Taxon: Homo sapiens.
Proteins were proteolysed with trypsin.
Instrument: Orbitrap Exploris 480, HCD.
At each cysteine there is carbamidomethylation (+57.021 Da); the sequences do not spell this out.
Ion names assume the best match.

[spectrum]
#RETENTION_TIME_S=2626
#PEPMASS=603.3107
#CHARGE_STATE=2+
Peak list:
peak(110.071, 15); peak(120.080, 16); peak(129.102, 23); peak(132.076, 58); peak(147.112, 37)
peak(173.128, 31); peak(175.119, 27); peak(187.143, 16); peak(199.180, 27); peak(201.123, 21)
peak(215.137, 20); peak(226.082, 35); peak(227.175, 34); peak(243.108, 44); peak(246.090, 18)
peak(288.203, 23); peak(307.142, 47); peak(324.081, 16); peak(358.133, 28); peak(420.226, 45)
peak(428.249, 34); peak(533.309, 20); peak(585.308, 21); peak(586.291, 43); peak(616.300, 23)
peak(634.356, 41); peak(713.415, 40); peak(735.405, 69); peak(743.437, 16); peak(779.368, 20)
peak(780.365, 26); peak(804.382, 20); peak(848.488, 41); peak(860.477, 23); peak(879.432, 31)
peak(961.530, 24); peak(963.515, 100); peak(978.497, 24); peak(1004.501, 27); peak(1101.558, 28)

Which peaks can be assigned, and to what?
y1: 147.112
y2: 307.142
y3: 420.226
y4: 533.309
y5: 634.356
y6: 735.405
y7: 848.488
y8: 963.515
b2: 243.108
b3: 358.133
y1-H2O: 129.102
b2-NH3: 226.082
LT-CO internal: 187.143
IL-CO internal: 199.180
LT internal: 215.137
IL internal: 227.175

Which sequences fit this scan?
#1 NQDLTTILCK [0.99]

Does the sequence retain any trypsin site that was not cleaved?
None were missed.

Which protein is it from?
Plexin-C1 (PLXNC1, O60486), residues 899 to 908.